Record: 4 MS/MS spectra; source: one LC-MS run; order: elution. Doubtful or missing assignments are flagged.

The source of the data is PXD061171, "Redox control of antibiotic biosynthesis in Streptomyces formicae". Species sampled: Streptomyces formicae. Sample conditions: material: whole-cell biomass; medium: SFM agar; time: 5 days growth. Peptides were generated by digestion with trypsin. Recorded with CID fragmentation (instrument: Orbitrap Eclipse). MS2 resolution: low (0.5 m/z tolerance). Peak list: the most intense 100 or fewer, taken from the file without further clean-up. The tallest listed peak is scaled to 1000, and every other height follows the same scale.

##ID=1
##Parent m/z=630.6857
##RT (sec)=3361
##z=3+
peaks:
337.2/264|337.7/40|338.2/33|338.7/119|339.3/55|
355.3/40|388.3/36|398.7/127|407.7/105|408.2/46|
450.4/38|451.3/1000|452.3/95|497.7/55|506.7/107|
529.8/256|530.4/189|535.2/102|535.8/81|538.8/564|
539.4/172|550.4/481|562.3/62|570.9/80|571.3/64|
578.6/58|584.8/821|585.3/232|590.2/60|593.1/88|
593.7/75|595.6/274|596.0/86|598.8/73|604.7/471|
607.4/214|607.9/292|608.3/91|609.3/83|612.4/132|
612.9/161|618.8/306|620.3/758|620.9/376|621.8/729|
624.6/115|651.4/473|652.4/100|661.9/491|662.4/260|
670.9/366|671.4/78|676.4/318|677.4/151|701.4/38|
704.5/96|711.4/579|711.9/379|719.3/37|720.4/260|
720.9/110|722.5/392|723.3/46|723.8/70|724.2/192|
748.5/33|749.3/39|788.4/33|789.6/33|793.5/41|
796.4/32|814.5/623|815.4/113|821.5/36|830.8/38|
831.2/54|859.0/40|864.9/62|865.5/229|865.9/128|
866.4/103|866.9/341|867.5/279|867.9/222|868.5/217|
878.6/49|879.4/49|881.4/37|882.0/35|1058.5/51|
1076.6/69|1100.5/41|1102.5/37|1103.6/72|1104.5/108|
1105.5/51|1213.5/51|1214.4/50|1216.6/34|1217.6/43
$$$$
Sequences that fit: unknown

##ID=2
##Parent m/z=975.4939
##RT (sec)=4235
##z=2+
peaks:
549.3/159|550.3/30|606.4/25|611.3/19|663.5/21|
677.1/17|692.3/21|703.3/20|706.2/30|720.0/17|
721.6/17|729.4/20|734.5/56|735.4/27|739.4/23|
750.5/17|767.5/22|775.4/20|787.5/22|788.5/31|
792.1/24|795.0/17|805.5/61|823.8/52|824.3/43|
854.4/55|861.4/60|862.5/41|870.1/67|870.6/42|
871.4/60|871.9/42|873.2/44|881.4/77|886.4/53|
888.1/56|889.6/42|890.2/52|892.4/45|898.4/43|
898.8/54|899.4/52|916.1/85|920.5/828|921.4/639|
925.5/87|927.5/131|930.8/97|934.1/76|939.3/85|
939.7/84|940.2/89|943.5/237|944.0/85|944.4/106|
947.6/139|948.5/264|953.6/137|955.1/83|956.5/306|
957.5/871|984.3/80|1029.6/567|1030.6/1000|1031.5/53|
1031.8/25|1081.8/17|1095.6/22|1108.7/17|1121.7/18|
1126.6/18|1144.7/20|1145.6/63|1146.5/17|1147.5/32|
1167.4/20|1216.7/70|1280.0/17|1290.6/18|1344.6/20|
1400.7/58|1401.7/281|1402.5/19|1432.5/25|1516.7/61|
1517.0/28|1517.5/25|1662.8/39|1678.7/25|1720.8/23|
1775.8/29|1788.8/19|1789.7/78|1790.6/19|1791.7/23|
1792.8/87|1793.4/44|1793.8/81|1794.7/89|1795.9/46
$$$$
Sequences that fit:
  [TMTpro]-EDGGAADPETLATELR isolated at M+1, 0.70
Peak assignments: 549.3 [b2] | 550.3 [b2 M+1] | 606.4 [b3] | 734.5 [b5] | 735.4 [b5 M+1] | 787.5 [b6-H2O] | 805.5 [b6] | 892.4 [a7] | 920.5 [b7] | 1029.6 [y9] | 1144.7 [y10] | 1400.7 [y14]

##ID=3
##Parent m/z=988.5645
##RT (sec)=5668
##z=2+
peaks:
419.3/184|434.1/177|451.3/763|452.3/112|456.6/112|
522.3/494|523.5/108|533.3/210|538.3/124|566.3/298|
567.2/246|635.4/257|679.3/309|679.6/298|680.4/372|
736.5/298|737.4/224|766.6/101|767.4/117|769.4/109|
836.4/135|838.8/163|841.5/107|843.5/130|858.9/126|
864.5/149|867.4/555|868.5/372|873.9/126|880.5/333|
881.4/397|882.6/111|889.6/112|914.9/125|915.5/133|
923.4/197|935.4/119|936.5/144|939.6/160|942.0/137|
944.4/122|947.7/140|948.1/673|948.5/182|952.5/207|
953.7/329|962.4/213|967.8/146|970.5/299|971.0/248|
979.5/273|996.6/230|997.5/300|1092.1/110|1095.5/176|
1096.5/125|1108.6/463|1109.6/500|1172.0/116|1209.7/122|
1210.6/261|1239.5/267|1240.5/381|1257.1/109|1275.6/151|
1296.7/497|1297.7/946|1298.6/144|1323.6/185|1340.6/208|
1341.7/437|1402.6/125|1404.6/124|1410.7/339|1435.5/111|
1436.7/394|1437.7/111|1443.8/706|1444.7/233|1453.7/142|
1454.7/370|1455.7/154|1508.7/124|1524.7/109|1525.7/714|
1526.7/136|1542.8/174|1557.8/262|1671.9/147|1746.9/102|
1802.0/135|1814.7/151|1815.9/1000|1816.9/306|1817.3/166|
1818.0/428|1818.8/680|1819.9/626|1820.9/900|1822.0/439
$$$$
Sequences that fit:
  [TMTpro]-NFISNVEMTLAK[TMTpro] isolated at M+1, 0.95
Peak assignments: 419.3 [b1] | 451.3 [y1] | 452.3 [y1 M+1] | 522.3 [y2] | 523.5 [y2 M+1] | 538.3 [a2] | 566.3 [b2] | 635.4 [y3] | 679.3 [b3] | 736.5 [y4] | 867.4 [y5] | 868.5 [y5 M+1] | 880.5 [b5] | 996.6 [y6] | 1095.5 [y7] | 1096.5 [y7 M+1] | 1108.6 [b7] | 1209.7 [y8] | 1239.5 [b8] | 1296.7 [y9] | 1323.6 [b9-NH3] | 1340.6 [b9] | 1453.7 [b10] | 1524.7 [b11]

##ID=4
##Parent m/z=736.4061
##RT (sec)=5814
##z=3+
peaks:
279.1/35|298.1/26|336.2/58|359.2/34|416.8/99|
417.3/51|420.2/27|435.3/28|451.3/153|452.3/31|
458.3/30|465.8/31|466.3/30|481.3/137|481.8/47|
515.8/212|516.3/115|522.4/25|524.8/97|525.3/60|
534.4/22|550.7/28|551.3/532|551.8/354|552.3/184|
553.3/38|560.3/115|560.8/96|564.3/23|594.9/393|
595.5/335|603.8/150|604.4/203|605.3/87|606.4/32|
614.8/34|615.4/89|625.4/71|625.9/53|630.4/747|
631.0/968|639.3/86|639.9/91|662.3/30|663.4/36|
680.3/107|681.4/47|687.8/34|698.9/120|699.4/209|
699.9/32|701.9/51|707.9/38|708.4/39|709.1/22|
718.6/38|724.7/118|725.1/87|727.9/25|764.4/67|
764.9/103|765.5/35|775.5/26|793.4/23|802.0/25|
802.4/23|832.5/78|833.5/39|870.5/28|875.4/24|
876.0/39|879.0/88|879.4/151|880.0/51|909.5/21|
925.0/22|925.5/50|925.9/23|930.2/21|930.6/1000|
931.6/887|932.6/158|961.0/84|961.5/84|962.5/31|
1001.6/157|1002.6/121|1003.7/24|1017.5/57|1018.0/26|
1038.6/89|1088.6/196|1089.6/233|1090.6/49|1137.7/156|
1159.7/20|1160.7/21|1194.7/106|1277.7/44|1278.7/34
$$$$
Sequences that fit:
  [TMTpro]-DLAEVESASAPDIFVALR, 0.90
Peak assignments: 359.2 [y3] | 420.2 [b1] | 458.3 [y4] | 594.9 [b9-H2O^2] | 603.8 [b9^2] | 604.4 [b3] | 630.4 [b10-H2O^2] | 639.3 [b10^2] | 718.6 [y6] | 832.5 [b5] | 930.6 [y8] | 961.5 [b6] | 962.5 [b6 M+1] | 1001.6 [y9] | 1002.6 [y9 M+1] | 1088.6 [y10] | 1159.7 [y11] | 1277.7 [b10] | 1278.7 [b10 M+1]